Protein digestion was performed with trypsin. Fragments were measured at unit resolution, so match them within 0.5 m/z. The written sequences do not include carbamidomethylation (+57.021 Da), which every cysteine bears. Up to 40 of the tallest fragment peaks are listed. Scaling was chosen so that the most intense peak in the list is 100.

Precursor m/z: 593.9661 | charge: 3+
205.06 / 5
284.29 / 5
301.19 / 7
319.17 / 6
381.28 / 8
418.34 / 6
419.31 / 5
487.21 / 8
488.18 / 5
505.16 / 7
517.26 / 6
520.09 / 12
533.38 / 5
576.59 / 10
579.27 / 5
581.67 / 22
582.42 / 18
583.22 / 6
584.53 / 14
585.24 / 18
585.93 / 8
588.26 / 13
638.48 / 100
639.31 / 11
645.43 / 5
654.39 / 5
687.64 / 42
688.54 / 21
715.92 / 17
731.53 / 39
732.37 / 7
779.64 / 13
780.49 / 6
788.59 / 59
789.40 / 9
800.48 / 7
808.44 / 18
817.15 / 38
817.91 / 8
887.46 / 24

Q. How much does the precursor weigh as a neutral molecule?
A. Computed: 1778.876 Da. Method: (m/z − 1.00728) × 3.

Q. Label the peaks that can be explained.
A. {"533.38": "y4", "381.28": "y6(2+)", "581.67": "y10(2+)", "638.48": "y11(2+)", "687.64": "y12(2+)", "731.53": "y13(2+)", "788.59": "y14(2+)", "817.15": "y15(2+)", "205.06": "b2", "319.17": "b3", "505.16": "b5", "779.64": "y14-H2O(2+)", "301.19": "b3-H2O", "487.21": "b5-H2O", "588.26": "parent-H2O(3+)"}

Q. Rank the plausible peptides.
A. FGNSVLSQGEIDRTEK, probability 0.99

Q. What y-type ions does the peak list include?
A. y4, y6, y10, y11, y12, y13, y14 and y15.